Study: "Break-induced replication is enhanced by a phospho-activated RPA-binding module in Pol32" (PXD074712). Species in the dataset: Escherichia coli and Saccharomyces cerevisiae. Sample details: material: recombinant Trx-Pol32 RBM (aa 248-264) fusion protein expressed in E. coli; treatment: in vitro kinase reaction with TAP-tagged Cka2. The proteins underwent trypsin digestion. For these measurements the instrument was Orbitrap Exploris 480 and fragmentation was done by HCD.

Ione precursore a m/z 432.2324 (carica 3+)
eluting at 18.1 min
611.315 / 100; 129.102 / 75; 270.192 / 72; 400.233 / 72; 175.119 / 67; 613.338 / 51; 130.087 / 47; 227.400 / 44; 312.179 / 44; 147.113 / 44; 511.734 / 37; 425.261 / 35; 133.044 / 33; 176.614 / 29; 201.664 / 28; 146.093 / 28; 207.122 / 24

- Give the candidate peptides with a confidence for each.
  RIPEDASTLHR
P(correct): 0.99

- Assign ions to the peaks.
  y1 +R at 175.119 | y2 +H at 312.179 | y3 +L at 425.261 | y5 +ST at 613.338 | b2 +RI at 270.192 | b5 +PED at 611.315